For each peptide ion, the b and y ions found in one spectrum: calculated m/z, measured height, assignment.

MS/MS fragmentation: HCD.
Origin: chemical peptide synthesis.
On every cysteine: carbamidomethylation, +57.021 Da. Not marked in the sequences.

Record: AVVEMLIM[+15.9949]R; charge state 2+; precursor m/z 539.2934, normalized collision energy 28
```
171.11; 699 b2
175.12; 70 y1
270.18; 250 b3
322.15; 140 y2
340.19; 40 y5(2+)
399.22; 150 b4
404.71; 20 y6(2+)
435.24; 330 y3
454.24; 250 y7(2+)
503.77; 20 y8(2+)
530.26; 80 b5
548.32; 410 y4
643.35; 40 b6
679.36; 949 y5
756.43; 10 b7
808.41; 999 y6
907.47; 939 y7
```

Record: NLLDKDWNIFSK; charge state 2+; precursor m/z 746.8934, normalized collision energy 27
```
147.11; 200 y1
228.13; 999 b2
234.14; 699 y2
341.22; 440 b3
381.21; 709 y3
456.25; 190 b4
494.30; 150 y4
500.25; 100 b8(2+)
519.27; 120 y8(2+)
556.79; 80 b9(2+)
576.79; 150 y9(2+)
584.34; 50 b5
608.34; 170 y5
630.32; 10 b10(2+)
633.33; 909 y10(2+)
673.84; 20 b11(2+)
689.87; 340 y11(2+)
699.37; 240 b6
794.42; 400 y6
885.45; 150 b7
909.45; 539 y7
999.49; 240 b8
1037.54; 470 y8
1112.57; 300 b9
1152.57; 999 y9
1259.64; 160 b10
1265.65; 759 y10
1346.67; 70 b11
```

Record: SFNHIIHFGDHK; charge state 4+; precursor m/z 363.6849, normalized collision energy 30
```
142.59; 20 y2(2+)
147.11; 450 y1
235.11; 90 b2
243.61; 20 b4(2+)
284.17; 999 y2
302.15; 140 y5(2+)
368.53; 90 y9(3+)
370.68; 220 y6(2+)
406.54; 60 y10(3+)
427.22; 60 y7(2+)
455.57; 30 y11(3+)
456.22; 579 y4
483.76; 90 y8(2+)
486.21; 140 b4
552.29; 150 y9(2+)
599.29; 130 b5
603.29; 629 y5
609.31; 110 y10(2+)
712.38; 60 b6
740.35; 210 y6
853.43; 180 y7
966.52; 90 y8
```

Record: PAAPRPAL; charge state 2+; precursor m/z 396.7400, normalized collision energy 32
```
132.10; 20 y1
169.10; 420 b2
240.13; 90 b3
277.18; 20 y5(2+)
300.19; 110 y3
456.29; 40 y4
493.29; 20 b5
553.35; 460 y5
624.38; 589 y6
695.42; 999 y7
```

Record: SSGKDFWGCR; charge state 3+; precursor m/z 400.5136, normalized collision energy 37
```
175.07; 110 b2
175.12; 390 y1
335.15; 130 y2
392.17; 999 y3
475.21; 40 b5
578.25; 380 y4
622.28; 30 b6
725.32; 370 y5
840.35; 430 y6
```

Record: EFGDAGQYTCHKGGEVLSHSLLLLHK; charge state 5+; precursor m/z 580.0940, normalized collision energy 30
```
147.11; 280 y1
277.12; 70 b2
284.17; 310 y2
397.26; 120 y3
412.27; 30 y7(2+)
480.80; 170 y8(2+)
510.34; 160 y4
520.20; 30 b5
544.33; 90 y15(3+)
590.01; 140 y16(3+)
617.28; 50 b17(3+)
623.42; 240 y5
630.40; 70 y11(2+)
643.36; 230 y17(3+)
677.04; 529 y18(3+)
731.39; 999 y19(3+)
736.51; 190 y6
751.94; 210 y14(2+)
774.08; 180 y20(3+)
793.09; 450 y21(3+)
815.99; 120 y15(2+)
816.77; 110 y22(3+)
823.54; 320 y7
884.52; 30 y16(2+)
960.60; 70 y8
1047.63; 90 y9
```

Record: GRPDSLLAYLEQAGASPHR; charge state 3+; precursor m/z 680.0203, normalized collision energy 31
```
175.12; 150 y1
205.12; 20 y3(2+)
214.13; 30 b2
248.63; 20 y4(2+)
312.18; 30 y2
312.66; 20 y6(2+)
313.67; 10 b6(2+)
348.18; 70 y7(2+)
370.21; 120 b7(2+)
405.73; 290 b8(2+)
409.23; 260 y3
412.21; 20 y8(2+)
426.21; 60 b4
476.73; 30 y9(2+)
487.26; 260 b9(2+)
496.26; 230 y4
513.24; 40 b5
533.28; 20 y10(2+)
543.80; 120 b10(2+)
567.30; 150 y5
608.32; 90 b11(2+)
614.81; 10 y11(2+)
624.32; 999 y6
626.33; 220 b6
672.35; 20 b12(2+)
695.36; 669 y7
707.87; 70 b13(2+)
736.38; 10 b14(2+)
739.41; 250 b7
810.45; 789 b8
823.42; 480 y8
932.47; 10 b18(2+)
952.46; 430 y9
973.51; 719 b9
1065.54; 130 y10
1086.59; 220 b10
1215.64; 220 b11
1228.61; 50 y11
1299.64; 20 y12
1343.70; 30 b12
```

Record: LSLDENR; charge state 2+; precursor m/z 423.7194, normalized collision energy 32
```
175.12; 90 y1
201.12; 220 b2
289.16; 230 y2
323.66; 20 y5(2+)
418.20; 390 y3
533.23; 539 y4
646.32; 689 y5
733.35; 999 y6
```

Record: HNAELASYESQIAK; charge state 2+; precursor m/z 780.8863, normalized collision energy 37
```
147.11; 270 y1
218.15; 450 y2
252.11; 999 b2
323.15; 220 b3
331.23; 220 y3
362.17; 20 b7(2+)
452.19; 380 b4
459.29; 70 y4
546.32; 280 y5
551.74; 30 b10(2+)
565.27; 300 b5
636.31; 320 b6
675.37; 100 y6
723.34; 350 b7
838.43; 90 y7
886.41; 190 b8
925.46; 180 y8
996.50; 170 y9
1015.45; 200 b9
1102.48; 110 b10
1109.58; 120 y10
1230.54; 130 b11
1238.63; 60 y11
1309.66; 110 y12
1343.62; 20 b12
1423.71; 70 y13
```

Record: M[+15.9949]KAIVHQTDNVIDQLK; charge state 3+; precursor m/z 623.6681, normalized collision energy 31
```
147.11; 806 y1
260.20; 419 y2
347.17; 161 b3
388.26; 193 y3
412.73; 193 b7(2+)
460.26; 129 b4
463.25; 129 b8(2+)
503.28; 483 y4
520.76; 226 b9(2+)
559.33; 161 b5
577.78; 226 b10(2+)
616.37; 870 y5
627.32; 226 b11(2+)
655.84; 548 y11(2+)
696.39; 483 b6
741.37; 193 b13(2+)
761.91; 226 y13(2+)
797.43; 999 y14(2+)
805.40; 548 b14(2+)
829.48; 548 y7
861.48; 161 y15(2+)
944.50; 644 y8
1045.55; 709 y9
1173.61; 129 y10
```